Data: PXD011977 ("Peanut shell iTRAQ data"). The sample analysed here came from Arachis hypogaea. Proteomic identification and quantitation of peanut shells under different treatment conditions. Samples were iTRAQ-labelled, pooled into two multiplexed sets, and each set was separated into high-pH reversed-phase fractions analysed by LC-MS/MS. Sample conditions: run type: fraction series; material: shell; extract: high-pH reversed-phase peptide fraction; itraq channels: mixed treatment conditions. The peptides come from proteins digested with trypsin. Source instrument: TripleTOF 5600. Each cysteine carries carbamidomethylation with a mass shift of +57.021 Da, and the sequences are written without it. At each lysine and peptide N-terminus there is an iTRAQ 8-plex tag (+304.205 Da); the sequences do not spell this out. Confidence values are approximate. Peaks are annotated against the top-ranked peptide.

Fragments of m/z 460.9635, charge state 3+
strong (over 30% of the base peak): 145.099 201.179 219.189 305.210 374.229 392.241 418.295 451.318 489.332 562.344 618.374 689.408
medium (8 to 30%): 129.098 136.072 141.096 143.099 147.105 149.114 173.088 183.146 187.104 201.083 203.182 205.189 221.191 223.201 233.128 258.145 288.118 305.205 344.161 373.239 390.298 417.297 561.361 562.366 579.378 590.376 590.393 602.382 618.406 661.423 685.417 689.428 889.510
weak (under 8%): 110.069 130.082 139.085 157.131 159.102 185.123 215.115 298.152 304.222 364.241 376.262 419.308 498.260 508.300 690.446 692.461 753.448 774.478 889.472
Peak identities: 451.318 [y1]; 579.378 [y2]; 692.461 [y3]; 418.295 [b1]; 489.332 [b2]; 618.374 [b3]; 689.408 [b4]; 561.361 [y2-H2O]; 562.344 [y2-NH3]; 390.298 [a1]; 590.376 [a3]; 305.210 [tag ion]
Candidates:
  IAEAIQK - 50%
  IAEALQK - 50%
I/L variants: identical fragment masses.